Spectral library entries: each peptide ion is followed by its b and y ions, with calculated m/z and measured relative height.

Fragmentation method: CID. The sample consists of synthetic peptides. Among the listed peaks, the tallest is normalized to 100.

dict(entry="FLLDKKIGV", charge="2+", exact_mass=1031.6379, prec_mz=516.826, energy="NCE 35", msms=[(175.108, 4.3, "y2"), (261.160, 46.1, "b2"), (272.694, 3.0, "y5^2+"), (288.192, 3.1, "y3"), (309.186, 0.1, "b5^2+"), (330.208, 2.8, "y6^2+"), (373.234, 0.6, "b6^2+"), (374.244, 4.5, "b3"), (386.750, 90.0, "y7^2+"), (416.287, 18.6, "y4"), (429.776, 11.1, "b7^2+"), (443.292, 45.2, "y8^2+"), (458.287, 7.7, "b8^2+"), (489.271, 12.9, "b4"), (544.382, 38.1, "y5"), (617.366, 2.1, "b5"), (659.409, 52.1, "y6"), (745.461, 8.6, "b6"), (772.493, 100.0, "y7"), (858.545, 10.6, "b7"), (885.577, 2.7, "y8"), (915.566, 0.9, "b8")])

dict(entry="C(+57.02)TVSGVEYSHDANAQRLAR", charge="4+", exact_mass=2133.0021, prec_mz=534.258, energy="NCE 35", msms=[(172.452, 0.6, "y4^3+"), (175.119, 1.6, "y1"), (180.124, 0.2, "y3^2+"), (215.138, 0.3, "y5^3+"), (238.817, 0.5, "y6^3+"), (246.156, 1.3, "y2"), (258.174, 1.4, "y4^2+"), (262.086, 6.7, "b2"), (300.510, 1.0, "y8^3+"), (322.204, 1.4, "y5^2+"), (338.853, 1.3, "y9^3+"), (359.240, 2.0, "y3"), (361.154, 4.0, "b3"), (384.539, 7.5, "y10^3+"), (413.550, 5.1, "y11^3+"), (448.186, 2.7, "b4"), (450.262, 8.2, "y8^2+"), (505.208, 8.4, "b5"), (510.918, 10.9, "y13^3+"), (543.941, 5.2, "y14^3+"), (560.740, 1.3, "b10^2+"), (562.948, 33.4, "y15^3+"), (576.305, 12.4, "y10^2+"), (592.597, 100.0, "b16^3+"), (604.276, 1.4, "b6"), (618.253, 1.2, "b11^2+"), (619.821, 12.0, "y11^2+"), (624.982, 65.5, "y17^3+"), (630.292, 2.3, "b17^3+"), (643.400, 3.6, "y5"), (653.971, 1.6, "b18^3+"), (658.664, 6.9, "y18^3+"), (701.353, 15.4, "y12^2+"), (714.437, 3.8, "y6"), (733.319, 2.4, "b7"), (746.312, 1.1, "b14^2+"), (765.874, 11.2, "y13^2+"), (810.341, 0.5, "b15^2+"), (815.408, 1.1, "y14^2+"), (828.480, 0.3, "y7"), (843.919, 2.4, "y15^2+"), (887.435, 4.7, "y16^2+"), (888.392, 2.4, "b16^2+"), (896.382, 0.3, "b8"), (899.517, 0.6, "y8"), (980.453, 0.1, "b18^2+"), (983.414, 0.2, "b9"), (987.493, 0.1, "y18^2+"), (1014.544, 0.1, "y9")])

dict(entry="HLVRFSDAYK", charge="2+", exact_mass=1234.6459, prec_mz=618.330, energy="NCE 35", msms=[(251.150, 11.4, "b2"), (292.140, 3.6, "y5^2+"), (310.176, 9.0, "y2"), (327.198, 0.8, "b5^2+"), (350.219, 2.0, "b3"), (381.213, 46.6, "y3"), (428.227, 8.2, "b7^2+"), (443.725, 1.4, "y7^2+"), (463.746, 32.2, "b8^2+"), (493.259, 0.8, "y8^2+"), (496.240, 5.0, "y4"), (506.320, 4.9, "b4"), (545.277, 40.9, "b9^2+"), (549.801, 11.8, "y9^2+"), (583.272, 7.9, "y5"), (653.388, 2.2, "b5"), (730.341, 5.7, "y6"), (740.420, 3.0, "b6"), (855.447, 100.0, "b7"), (886.442, 6.3, "y7"), (926.484, 36.7, "b8"), (985.510, 30.2, "y8"), (1089.548, 50.9, "b9"), (1098.594, 7.9, "y9")])

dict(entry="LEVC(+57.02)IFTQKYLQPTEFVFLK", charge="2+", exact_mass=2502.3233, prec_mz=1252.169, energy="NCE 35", msms=[(407.265, 7.3, "y3"), (502.233, 3.3, "b4"), (506.334, 6.3, "y4"), (611.348, 0.2, "y10^2+"), (615.317, 4.9, "b5"), (641.829, 0.6, "b10^2+"), (653.402, 11.6, "y5"), (698.371, 1.5, "b11^2+"), (756.927, 0.4, "y12^2+"), (762.385, 11.7, "b6"), (762.400, 11.7, "b12^2+"), (782.445, 5.6, "y6"), (810.926, 0.4, "b13^2+"), (861.450, 2.3, "b14^2+"), (863.433, 4.3, "b7"), (871.480, 1.0, "y14^2+"), (883.492, 3.0, "y7"), (945.014, 3.7, "y15^2+"), (980.545, 100.0, "y8"), (991.492, 13.1, "b8"), (999.506, 2.7, "b16^2+"), (1049.040, 1.5, "b17^2+"), (1108.604, 20.5, "y9"), (1119.587, 6.9, "b9"), (1131.106, 11.1, "y18^2+"), (1179.116, 1.3, "b19^2+"), (1195.627, 1.8, "y19^2+"), (1221.688, 37.9, "y10"), (1282.650, 24.0, "b10"), (1384.751, 68.7, "y11"), (1395.734, 32.8, "b11"), (1512.846, 36.9, "y12"), (1523.793, 62.0, "b12"), (1620.845, 1.0, "b13"), (1640.905, 12.2, "y13"), (1721.893, 1.8, "b14"), (1741.952, 23.3, "y14"), (1850.936, 5.2, "b15"), (1889.021, 17.0, "y15"), (1998.004, 1.9, "b16")])

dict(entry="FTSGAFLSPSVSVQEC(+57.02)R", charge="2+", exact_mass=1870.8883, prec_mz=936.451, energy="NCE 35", msms=[(335.150, 2.7, "y2"), (336.155, 0.6, "b3"), (393.177, 0.3, "b4"), (464.192, 5.5, "y3"), (464.214, 5.5, "b5"), (482.729, 0.1, "y8^2+"), (531.256, 0.4, "y9^2+"), (592.251, 11.5, "y4"), (611.282, 5.7, "b6"), (631.314, 0.3, "y11^2+"), (691.319, 4.2, "y5"), (704.848, 1.0, "y12^2+"), (724.366, 15.4, "b7"), (740.367, 1.1, "y13^2+"), (768.877, 1.4, "y14^2+"), (778.351, 31.0, "y6"), (811.398, 17.9, "b8"), (812.393, 14.0, "y15^2+"), (877.420, 3.1, "y7"), (908.451, 1.8, "b9"), (964.452, 3.1, "y8"), (995.483, 1.1, "b10"), (1061.504, 100.0, "y9"), (1094.552, 9.6, "b11"), (1148.536, 76.7, "y10"), (1181.584, 1.9, "b12"), (1261.620, 21.6, "y11"), (1280.652, 2.8, "b13"), (1408.689, 12.8, "y12"), (1408.711, 12.8, "b14"), (1479.726, 1.0, "y13"), (1536.748, 0.7, "y14"), (1537.753, 2.1, "b15"), (1623.780, 0.3, "y15"), (1697.784, 0.3, "b16")])

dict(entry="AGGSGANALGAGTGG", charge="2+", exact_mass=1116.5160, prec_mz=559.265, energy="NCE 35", msms=[(186.087, 0.9, "b3"), (234.108, 3.9, "y3"), (273.119, 13.5, "b4"), (291.130, 20.1, "y4"), (330.141, 1.3, "b5"), (362.167, 9.8, "y5"), (401.178, 16.2, "b6"), (419.188, 100.0, "y6"), (515.221, 12.3, "b7"), (532.273, 56.3, "y7"), (586.258, 21.4, "b8"), (603.310, 18.6, "y8"), (699.342, 83.7, "b9"), (717.353, 23.3, "y9"), (756.363, 15.1, "b10"), (788.390, 2.0, "y10"), (827.401, 49.6, "b11"), (845.411, 5.2, "y11"), (884.422, 10.1, "b12"), (932.443, 1.3, "y12"), (985.470, 20.3, "b13"), (989.465, 0.3, "y13"), (1042.491, 0.1, "b14")])

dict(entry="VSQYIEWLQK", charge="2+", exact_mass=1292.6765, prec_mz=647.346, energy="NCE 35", msms=[(187.108, 0.9, "b2"), (275.171, 8.6, "y2"), (315.166, 8.1, "b3"), (388.255, 26.1, "y3"), (408.734, 1.4, "y6^2+"), (478.230, 25.4, "b4"), (490.266, 0.2, "y7^2+"), (554.295, 60.7, "y8^2+"), (574.335, 77.3, "y4"), (591.314, 36.5, "b5"), (597.811, 24.0, "y9^2+"), (703.377, 100.0, "y5"), (720.356, 30.8, "b6"), (816.461, 68.8, "y6"), (906.436, 17.6, "b7"), (979.525, 69.7, "y7"), (1019.520, 22.9, "b8"), (1107.583, 10.9, "y8"), (1147.578, 24.8, "b9"), (1194.615, 4.9, "y9")])

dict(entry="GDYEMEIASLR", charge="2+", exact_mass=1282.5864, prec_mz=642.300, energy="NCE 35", msms=[(280.182, 0.8, "y5^2+"), (288.203, 14.1, "y2"), (336.119, 6.5, "b3"), (375.235, 100.0, "y3"), (410.223, 0.3, "y7^2+"), (446.272, 76.4, "y4"), (465.162, 18.7, "b4"), (556.276, 33.2, "y9^2+"), (559.356, 36.0, "y5"), (596.202, 33.0, "b5"), (613.790, 18.5, "y10^2+"), (688.399, 47.5, "y6"), (725.245, 28.2, "b6"), (819.439, 48.4, "y7"), (838.329, 53.4, "b7"), (909.366, 82.0, "b8"), (948.482, 16.0, "y8"), (996.398, 15.8, "b9"), (1109.482, 5.7, "b10"), (1111.545, 1.6, "y9")])

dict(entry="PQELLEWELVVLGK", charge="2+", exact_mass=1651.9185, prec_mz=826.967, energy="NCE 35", msms=[(317.218, 17.6, "y3"), (355.161, 30.1, "b3"), (379.245, 0.2, "y7^2+"), (416.287, 27.8, "y4"), (468.245, 31.4, "b4"), (472.284, 0.2, "y8^2+"), (515.355, 15.2, "y5"), (581.329, 24.8, "b5"), (593.348, 0.2, "y10^2+"), (628.439, 18.2, "y6"), (649.890, 0.7, "y11^2+"), (710.372, 35.2, "b6"), (714.411, 2.0, "y12^2+"), (757.482, 32.4, "y7"), (778.440, 6.3, "y13^2+"), (896.451, 17.1, "b7"), (943.561, 86.7, "y8"), (1025.494, 17.0, "b8"), (1072.604, 100.0, "y9"), (1138.578, 24.1, "b9"), (1185.688, 72.8, "y10"), (1237.646, 32.9, "b10"), (1298.772, 34.8, "y11"), (1336.715, 25.4, "b11"), (1427.814, 59.0, "y12"), (1449.799, 14.6, "b12"), (1506.820, 4.8, "b13"), (1555.873, 1.3, "y13")])